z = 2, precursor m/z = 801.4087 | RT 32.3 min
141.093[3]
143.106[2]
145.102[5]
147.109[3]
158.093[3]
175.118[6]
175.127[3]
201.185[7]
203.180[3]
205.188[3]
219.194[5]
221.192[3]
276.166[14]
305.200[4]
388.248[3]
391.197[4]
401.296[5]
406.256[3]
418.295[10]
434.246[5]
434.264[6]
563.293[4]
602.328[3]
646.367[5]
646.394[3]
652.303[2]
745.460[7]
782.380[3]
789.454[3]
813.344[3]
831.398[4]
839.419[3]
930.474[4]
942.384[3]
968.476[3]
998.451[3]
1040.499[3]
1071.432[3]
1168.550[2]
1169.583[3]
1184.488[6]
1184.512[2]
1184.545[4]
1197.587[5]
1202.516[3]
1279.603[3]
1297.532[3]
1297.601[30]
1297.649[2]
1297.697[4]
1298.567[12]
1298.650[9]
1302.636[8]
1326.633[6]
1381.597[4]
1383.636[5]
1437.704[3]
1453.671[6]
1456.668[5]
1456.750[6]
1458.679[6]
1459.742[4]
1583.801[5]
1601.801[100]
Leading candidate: (itraq8)-LLEEYGSDDTR
Match confidence: 0.90
PTMs: an iTRAQ 8-plex tag on the N-terminus
Bonds covered: 7 of 10
Species: Felis catus
Observed mass: 1600.803 Da
Residues whose order the peaks leave open: Y5-D8
Interpreted peaks: 175.118: y1 +R | 276.166: y2 +T | 391.197: y3 +D | 813.344: y7 | 942.384: y8 +E | 1071.432: y9 +E | 1184.512: y10 +L | 418.295: b1 +(itraq8)-L | 789.454: b4 +LEE | 1326.633: b9 | 158.093: y1-NH3 | 1298.650: a9 | 1601.801: precursor

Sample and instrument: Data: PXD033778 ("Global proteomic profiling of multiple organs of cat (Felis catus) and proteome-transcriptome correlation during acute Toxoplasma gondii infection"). Sample origin: Felis catus. Sample conditions: time: 7 days post-infection. Protein cleavage by trypsin. Spectra were acquired on TripleTOF 5600.